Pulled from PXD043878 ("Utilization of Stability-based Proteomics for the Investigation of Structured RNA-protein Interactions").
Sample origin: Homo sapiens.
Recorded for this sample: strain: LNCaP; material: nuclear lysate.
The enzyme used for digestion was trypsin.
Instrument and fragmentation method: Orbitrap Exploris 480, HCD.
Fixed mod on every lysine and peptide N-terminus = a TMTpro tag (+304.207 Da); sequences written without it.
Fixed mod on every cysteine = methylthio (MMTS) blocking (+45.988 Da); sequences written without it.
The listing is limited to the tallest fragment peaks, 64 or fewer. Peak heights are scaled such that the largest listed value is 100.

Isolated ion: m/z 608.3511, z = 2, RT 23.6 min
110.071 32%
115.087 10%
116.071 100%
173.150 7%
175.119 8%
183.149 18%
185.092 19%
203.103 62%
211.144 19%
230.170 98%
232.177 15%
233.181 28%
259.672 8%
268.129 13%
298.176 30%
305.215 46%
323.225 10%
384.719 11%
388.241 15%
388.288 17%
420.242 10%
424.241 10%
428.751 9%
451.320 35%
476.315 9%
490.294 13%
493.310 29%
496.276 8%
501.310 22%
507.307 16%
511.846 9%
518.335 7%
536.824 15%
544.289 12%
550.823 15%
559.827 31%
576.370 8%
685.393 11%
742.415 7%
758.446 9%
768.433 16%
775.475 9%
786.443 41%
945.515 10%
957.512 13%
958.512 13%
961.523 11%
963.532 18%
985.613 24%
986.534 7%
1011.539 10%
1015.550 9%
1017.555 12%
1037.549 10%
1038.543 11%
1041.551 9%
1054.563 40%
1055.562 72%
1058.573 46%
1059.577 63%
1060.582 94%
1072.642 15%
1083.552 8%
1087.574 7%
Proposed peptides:
  GRPSTPLSP	high, 90%
Modified residues: only the fixed ones
Formula: C47[13C]7H91N13[15N]2O16
Calculated monoisotopic mass: 1214.6944 Da
Error: -5.5 ppm
Intensity explained: 27%
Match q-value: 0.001
Protein match: Testis-specific basic protein Y 1 (VCY, O14598)
Residues: 117-125
Taxon: Homo sapiens
Labelled peaks: {"116.071": "y1", "185.092": "y2-H2O", "203.103": "y2", "298.176": "y3-H2O", "305.215": "cleaved tag", "496.276": "y5-H2O", "501.310": "b2-NH3", "507.307": "b7++", "518.335": "b2", "550.823": "b8++", "685.393": "b4-NH3", "786.443": "b5-NH3"}